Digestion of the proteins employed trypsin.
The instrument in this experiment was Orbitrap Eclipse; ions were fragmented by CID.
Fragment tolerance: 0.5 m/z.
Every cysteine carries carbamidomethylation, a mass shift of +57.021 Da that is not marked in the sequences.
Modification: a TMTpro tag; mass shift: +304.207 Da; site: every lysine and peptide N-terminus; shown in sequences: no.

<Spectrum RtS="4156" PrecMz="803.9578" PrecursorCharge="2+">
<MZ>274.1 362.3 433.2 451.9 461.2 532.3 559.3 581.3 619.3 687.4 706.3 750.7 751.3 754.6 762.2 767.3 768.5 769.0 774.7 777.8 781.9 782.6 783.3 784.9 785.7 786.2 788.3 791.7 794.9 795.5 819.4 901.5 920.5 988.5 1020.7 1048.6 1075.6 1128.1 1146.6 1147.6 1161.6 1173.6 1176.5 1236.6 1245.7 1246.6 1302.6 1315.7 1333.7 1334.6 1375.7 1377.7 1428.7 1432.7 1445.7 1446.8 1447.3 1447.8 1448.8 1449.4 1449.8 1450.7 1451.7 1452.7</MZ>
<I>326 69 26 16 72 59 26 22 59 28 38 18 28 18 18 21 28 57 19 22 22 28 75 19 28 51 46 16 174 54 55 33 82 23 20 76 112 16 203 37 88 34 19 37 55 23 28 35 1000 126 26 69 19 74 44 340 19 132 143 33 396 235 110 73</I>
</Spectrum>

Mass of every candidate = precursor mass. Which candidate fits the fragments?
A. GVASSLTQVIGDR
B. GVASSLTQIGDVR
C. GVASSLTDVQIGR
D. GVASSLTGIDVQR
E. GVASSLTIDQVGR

The peptide is GVASSLTQIGDVR (B). Match counts for b and y ions: 18 for A, 20 for B, 16 for C, 15 for D and 16 for E.

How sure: secure
Peak annotations: y2 (274.1); y5 (559.3); y6 (687.4); y7 (788.3); y8 (901.5); y9 (988.5); y10 (1075.6); y11 (1146.6); y12 (1245.7); b1 (362.3); b2 (461.2); b3 (532.3); b4 (619.3); b5 (706.3); b6 (819.4); b7 (920.5); b8 (1048.6); b9 (1161.6); b11 (1333.7); b12 (1432.7); b11-18 (1315.7); a2 (433.2); a8 (1020.7); p-18(2+) (794.9); y11 iso1 (1147.6); y12 iso1 (1246.6); b11 iso1 (1334.6)